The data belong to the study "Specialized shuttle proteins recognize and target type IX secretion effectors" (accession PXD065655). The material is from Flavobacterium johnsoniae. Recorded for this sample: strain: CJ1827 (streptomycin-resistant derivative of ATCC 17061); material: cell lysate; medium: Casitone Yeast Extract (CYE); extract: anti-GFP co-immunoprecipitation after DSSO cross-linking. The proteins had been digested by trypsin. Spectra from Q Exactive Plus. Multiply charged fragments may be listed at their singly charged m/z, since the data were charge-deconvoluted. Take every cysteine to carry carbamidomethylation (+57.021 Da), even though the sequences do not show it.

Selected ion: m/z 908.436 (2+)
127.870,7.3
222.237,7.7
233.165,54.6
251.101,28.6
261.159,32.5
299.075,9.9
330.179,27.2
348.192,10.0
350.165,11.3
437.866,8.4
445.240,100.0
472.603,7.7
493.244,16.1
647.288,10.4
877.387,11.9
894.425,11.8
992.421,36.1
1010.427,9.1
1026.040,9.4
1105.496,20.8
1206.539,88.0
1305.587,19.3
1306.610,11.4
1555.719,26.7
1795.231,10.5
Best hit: FISYVTIDTESDPNSK (secure)
Theoretical neutral mass: 1814.8574 Da
Bond coverage: 8 of 15
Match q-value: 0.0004
Protein: Peptidase T (pepT, A0A1M5PV13)
Position in protein: 8-23
Protein's organism: Flavobacterium johnsoniae
Neutral mass: 1814.857 Da
Order not fixed by the main ion series: F1-I2, Y4-V5, T9-E10, S11-D12, P13-K16
Ion assignments: 233.165 is a2; 251.101 is int(SY); 261.159 is b2; 330.179 is b3-H2O; 348.192 is b3; 445.240 is y4; 493.244 is b4-H2O; 647.288 is y6; 877.387 is y8; 992.421 is y9; 1105.496 is y10; 1206.539 is y11; 1555.719 is y14